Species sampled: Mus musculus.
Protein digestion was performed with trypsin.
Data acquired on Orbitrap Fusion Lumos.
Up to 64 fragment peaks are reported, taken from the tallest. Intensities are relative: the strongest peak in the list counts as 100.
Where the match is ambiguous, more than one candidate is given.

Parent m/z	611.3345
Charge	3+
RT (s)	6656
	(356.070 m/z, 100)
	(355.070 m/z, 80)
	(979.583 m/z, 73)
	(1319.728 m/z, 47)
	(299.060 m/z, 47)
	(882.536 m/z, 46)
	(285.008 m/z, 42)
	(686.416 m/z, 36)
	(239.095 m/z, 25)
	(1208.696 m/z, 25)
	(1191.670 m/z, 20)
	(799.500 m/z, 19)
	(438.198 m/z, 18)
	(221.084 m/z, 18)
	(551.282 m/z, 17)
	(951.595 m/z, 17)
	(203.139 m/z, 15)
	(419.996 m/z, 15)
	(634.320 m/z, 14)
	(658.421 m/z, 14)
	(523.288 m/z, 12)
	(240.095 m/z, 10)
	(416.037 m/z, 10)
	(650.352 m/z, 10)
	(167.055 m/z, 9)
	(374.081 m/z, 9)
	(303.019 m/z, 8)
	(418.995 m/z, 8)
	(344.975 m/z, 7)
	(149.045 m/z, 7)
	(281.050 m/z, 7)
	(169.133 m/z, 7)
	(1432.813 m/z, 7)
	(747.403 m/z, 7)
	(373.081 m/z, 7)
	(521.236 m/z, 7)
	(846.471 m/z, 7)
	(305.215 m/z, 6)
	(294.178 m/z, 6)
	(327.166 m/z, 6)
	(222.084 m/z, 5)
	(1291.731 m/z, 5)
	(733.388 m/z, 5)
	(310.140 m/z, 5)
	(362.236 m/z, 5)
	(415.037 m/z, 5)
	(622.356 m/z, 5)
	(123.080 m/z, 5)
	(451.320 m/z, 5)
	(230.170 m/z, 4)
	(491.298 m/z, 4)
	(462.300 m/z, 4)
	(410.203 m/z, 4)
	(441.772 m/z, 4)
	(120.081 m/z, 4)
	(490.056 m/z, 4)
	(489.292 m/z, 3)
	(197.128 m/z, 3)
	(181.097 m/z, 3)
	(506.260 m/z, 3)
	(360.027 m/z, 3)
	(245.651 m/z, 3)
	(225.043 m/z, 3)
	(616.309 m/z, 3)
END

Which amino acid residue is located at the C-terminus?
A, that is, alanine.

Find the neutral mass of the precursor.
Computed: 1830.982 Da. Method: (m/z − 1.00728) × 3.

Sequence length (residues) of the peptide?
14 residues long.

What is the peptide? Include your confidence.
(tmtpro)-GQPVLT(ph)PPDQLVIA
Confidence: firm
Lower-ranked matches: -

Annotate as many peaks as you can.
  979.583 b7-H3PO4
  1319.728 b10-H3PO4
  882.536 b6-H3PO4
  686.416 b4
  1191.670 b9-H3PO4
  799.500 b5
  438.198 internal-PPDQ
  551.282 internal-PPDQL
  203.139 y2
  658.421 a4
  650.352 internal-PPDQLV
  1432.813 b11-H3PO4
  305.215 intact tag
  310.140 internal-PPD
  362.236 b1
  462.300 a2

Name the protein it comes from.
Protein kinase C alpha type (Prkca, P20444), residues 633 to 646.

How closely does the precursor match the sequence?
Since the calculated m/z is 611.3345, the error works out to 0.0 ppm.